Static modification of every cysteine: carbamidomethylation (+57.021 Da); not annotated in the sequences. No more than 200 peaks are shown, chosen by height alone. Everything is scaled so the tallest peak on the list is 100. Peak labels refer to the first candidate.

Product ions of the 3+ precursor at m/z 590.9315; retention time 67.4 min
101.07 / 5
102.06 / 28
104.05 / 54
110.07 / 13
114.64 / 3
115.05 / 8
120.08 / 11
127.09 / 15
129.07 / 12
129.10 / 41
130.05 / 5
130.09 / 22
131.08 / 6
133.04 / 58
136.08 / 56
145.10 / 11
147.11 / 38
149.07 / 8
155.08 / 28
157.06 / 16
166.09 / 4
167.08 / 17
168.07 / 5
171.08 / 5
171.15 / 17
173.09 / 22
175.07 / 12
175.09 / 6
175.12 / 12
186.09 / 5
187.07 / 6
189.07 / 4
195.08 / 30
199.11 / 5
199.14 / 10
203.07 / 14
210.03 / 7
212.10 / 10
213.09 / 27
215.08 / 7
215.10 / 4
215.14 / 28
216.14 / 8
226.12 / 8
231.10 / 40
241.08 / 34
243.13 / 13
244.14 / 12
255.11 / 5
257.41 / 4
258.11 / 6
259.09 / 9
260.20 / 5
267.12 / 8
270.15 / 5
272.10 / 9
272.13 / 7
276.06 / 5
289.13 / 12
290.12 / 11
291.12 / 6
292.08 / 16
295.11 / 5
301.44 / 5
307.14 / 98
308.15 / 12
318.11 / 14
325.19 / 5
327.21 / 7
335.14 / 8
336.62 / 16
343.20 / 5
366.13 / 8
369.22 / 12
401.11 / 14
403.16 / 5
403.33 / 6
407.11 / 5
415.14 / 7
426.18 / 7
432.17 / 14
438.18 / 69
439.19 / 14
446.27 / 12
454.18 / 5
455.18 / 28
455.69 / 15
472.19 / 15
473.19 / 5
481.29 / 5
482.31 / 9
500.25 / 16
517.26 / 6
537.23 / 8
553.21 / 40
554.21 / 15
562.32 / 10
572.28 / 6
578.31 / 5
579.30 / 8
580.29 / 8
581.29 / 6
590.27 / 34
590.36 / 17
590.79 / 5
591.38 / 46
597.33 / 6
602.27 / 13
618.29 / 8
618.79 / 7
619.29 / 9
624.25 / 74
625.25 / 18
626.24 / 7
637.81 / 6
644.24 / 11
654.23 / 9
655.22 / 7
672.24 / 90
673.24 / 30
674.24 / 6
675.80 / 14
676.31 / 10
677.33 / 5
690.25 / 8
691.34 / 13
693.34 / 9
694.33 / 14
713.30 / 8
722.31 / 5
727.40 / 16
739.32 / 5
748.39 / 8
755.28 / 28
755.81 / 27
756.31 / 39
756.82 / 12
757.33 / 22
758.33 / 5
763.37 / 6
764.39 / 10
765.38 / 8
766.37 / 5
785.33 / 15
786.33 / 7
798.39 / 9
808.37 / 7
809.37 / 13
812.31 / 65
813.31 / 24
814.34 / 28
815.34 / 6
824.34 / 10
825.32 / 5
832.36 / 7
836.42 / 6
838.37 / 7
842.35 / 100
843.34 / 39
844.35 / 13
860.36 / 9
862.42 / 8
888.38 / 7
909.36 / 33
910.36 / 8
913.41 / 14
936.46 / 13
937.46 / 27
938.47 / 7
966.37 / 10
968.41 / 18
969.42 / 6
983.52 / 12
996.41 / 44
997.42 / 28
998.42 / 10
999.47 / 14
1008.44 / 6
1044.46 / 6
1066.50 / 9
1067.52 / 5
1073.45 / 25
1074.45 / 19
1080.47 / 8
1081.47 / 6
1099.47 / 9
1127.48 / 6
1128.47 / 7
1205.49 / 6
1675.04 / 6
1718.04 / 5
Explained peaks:
147.11,y1 +K
260.20,y2 +L
562.32,y6
748.39,y8 +AD
862.42,y9 +N
999.47,y10 +H
500.25,y10++
637.81,y12++ +FQ
203.07,b2 +SD
366.13,b3 +Y
644.24,b5 +MF
909.36,b7 +QH
455.18,b7++
756.31,b14++
129.10,y1-H2O
130.09,y1-NH3
694.33,y13-H2O++
755.28,b6-NH3
175.07,a2
101.07,Q immonium
104.05,M immonium
110.07,H immonium
120.08,F immonium
136.08,Y immonium
455.69,b7++ isotope
Top hit: SDYMFQHNADGSSALK - 99%
Elemental formula: C75H111N21O27S
Calculated monoisotopic mass: 1769.7679 Da
Precursor error: +2.7 ppm
Backbone bonds with an ion: 10 of 15
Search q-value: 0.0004
Measured neutral mass: 1769.773 Da
Order not fixed by the main ion series: S1-D2, A9-D10, G11-A14
Probable second peptide in the scan: EECDRLGPGMADMCK, charge 3, m/z 590.24; its peaks: b2 259.09, y2 307.14, y3 438.18, y4 553.21, y5 624.25, b5 690.25, y7 812.31, b7 860.36

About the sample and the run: The sample was obtained from Sus scrofa domesticus. The proteins underwent trypsin digestion. Fragmentation by HCD; spectra measured on Q Exactive HF.